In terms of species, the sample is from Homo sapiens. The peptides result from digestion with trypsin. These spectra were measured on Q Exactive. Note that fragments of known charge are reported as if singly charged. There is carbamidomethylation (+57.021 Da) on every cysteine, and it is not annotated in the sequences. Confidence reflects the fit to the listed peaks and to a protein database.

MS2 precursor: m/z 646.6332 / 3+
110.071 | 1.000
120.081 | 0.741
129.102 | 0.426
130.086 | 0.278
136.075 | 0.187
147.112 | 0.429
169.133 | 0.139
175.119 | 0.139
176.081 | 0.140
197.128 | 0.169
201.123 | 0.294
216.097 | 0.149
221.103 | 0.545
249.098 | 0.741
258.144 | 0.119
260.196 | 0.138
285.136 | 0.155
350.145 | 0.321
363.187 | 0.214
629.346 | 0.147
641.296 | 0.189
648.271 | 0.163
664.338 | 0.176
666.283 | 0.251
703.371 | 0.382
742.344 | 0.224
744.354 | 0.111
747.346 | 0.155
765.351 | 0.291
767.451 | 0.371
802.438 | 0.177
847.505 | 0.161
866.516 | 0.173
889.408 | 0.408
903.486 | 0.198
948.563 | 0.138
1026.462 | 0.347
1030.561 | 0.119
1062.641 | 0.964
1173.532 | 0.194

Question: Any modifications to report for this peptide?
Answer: Yes, modified as follows: cyclisation to pyroglutamate on the N-terminus.

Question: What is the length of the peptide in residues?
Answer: Peptide length = 16 residues.

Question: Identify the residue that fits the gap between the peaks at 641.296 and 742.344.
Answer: That is a gap of 101.048, so it matches threonine (T) (residue mass 101.048).

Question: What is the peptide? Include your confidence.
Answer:
1. [Gln->pyro-Glu]-QHTTTNVFHFTFMSEK [near certain]

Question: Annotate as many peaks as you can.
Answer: 110.07 is Imm-H; 120.08 is Imm-F; 129.10 is y(1)-H2O; 130.09 is y(1)-NH3; 147.11 is y(1); 216.10 is internal-TN; 221.10 is a(2); 249.10 is b(2); 258.14 is y(2)-H2O; 285.14 is internal-FH; 350.15 is b(3); 363.19 is y(3); 641.30 is y(5); 648.27 is b(6)-H2O; 666.28 is b(6); 742.34 is y(6); 744.35 is y(12)++; 747.35 is b(7)-H2O; 765.35 is b(7); 889.41 is y(7); 1026.46 is y(8); 1173.53 is y(9)

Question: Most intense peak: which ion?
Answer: What appears at m/z 110.071 is Imm-H, namely the immonium ion of histidine.

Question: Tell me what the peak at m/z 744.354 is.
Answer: Ion y(12)++ is the peak at m/z 744.354: the last 12 residues (TNVFHFTFMSEK), charge 2+.

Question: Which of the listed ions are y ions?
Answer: y1, y3, y5, y6, y7, y8, y9 and y12.